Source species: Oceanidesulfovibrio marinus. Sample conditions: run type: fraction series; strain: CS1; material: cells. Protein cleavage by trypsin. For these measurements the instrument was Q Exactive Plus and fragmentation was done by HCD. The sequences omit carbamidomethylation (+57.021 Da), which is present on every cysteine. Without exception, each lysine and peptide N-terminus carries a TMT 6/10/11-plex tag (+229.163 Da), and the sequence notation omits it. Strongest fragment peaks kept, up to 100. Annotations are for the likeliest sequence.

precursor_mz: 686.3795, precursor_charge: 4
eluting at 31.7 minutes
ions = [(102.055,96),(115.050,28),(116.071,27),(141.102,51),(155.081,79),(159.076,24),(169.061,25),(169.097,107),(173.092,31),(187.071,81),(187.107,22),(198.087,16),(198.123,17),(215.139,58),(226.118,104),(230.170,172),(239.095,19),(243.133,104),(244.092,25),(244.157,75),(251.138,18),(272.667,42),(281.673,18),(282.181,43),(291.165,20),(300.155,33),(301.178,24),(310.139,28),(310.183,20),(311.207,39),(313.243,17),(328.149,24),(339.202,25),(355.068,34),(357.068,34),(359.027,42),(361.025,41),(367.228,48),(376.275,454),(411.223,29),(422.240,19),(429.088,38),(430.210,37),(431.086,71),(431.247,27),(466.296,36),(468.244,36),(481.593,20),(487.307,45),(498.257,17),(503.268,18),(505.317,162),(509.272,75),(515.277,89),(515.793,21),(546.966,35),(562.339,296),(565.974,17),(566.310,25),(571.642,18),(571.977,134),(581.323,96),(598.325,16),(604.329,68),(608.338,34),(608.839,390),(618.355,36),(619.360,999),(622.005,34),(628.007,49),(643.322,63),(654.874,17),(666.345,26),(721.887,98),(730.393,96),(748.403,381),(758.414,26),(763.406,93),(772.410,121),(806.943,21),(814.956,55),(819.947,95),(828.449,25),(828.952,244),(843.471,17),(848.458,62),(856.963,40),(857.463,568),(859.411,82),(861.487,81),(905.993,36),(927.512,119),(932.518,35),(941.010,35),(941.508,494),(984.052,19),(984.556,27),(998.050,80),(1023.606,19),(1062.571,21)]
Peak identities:
y1 +K 376.275
y2 +E 505.317
y3 +G 562.339
y3++ 281.673
y4 +G 619.360
y4++ 310.183
y5 +E 748.403
y6 +L 861.487
y6++ 431.247
y7 +A 932.518
b1 +H 367.228
b2 +V 466.296
b3 +D 581.323
b3++ 291.165
b5 +YD 859.411
b5++ 430.210
b6++ +K 608.839
b8++ +PE 721.887
b8+++ 481.593
b9++ +T 772.410
b9+++ 515.277
b10++ +L 828.952
b11++ +G 857.463
b11+++ 571.977
b12++ +P 905.993
b12+++ 604.329
b13++ +A 941.508
b13+++ 628.007
b14++ +L 998.050
b15++ +E 1062.571
y2-H2O 487.307
y2-H2O++ 244.157
y3-H2O++ 272.667
y4-H2O++ 301.178
y5-H2O 730.393
y6-H2O 843.471
y6-H2O++ 422.240
b9-H2O++ 763.406
b10-H2O++ 819.947
b11-H2O++ 848.458
int GG 115.050
int PA-CO 141.102
int GP 155.081
int EG-CO 159.076
int EG-H2O 169.061
int PA 169.097
int EG 187.071
int TL 215.139
int GPA 226.118
int LE 243.133
int EGG 244.092
int PAL 282.181
int LEG 300.155
int PET-H2O 310.139
int PET 328.149
int LGPA 339.202
int PALE 411.223
int PALEG 468.244
int PETLG 498.257
immonium E 102.055
whole tag 230.170
Best hit: HVDYDKPETLGPALEGGEK
Probability correct: 99%
Modified residues: only the fixed ones | Molecular formula: C114[13C]12H199N26[15N]3O38 | Calculated monoisotopic mass: 2741.4844 Da | Precursor mass error: +1.6 ppm | Matched intensity: 84% | Bonds covered: 16 of 18 | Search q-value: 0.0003 | Protein match: SDR family oxidoreductase (E8L03_11170, A0ABX6NFR1) | Taxon: Oceanidesulfovibrio marinus | Observed mass: 2741.489 Da